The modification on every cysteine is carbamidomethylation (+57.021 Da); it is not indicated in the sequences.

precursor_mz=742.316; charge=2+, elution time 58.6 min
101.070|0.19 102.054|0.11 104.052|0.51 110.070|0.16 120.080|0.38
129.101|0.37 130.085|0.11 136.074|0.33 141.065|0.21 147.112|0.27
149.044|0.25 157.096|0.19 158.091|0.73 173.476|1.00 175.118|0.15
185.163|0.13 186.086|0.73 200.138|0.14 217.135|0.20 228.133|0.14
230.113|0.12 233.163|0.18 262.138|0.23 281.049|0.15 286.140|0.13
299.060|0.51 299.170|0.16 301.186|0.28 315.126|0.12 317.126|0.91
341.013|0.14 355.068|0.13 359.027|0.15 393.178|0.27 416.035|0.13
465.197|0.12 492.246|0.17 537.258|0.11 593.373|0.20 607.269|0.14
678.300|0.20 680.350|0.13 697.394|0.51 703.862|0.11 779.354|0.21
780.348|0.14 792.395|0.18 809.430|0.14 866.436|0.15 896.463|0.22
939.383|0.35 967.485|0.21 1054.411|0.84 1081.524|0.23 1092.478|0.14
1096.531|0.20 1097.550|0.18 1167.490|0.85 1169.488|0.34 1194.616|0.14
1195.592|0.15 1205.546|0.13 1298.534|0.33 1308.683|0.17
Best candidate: NAMLDCTADVMDK
Chance of being right: 0.99
Formula: C58H98N16O23S3
Calculated mass: 1482.6153 Da
Backbone bonds with an ion: 10 of 12
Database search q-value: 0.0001
Precursor neutral mass: 1482.617 Da
Residues the ladder does not order: N1-A2, T7-A8
Assignments:
mz,ion
104.052,immonium M
129.101,y1-H2O
130.085,y1-NH3
147.112,y1
158.091,a2
186.086,b2
262.138,y2
286.140,internal ADV
317.126,b3
393.178,y3
492.246,y4
607.269,y5
779.354,y7
939.383,y8
1054.411,y9
1167.490,y10
1298.534,y11

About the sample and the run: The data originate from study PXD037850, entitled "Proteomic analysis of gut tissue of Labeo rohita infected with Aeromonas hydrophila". Organism: Labeo rohita. Conditions of this sample: material: intestine tissue; treatment: vehicle (PBS injection); time: 48 hours post infection. Proteolysis: trypsin. Instrument: Orbitrap Fusion; fragmentation: HCD.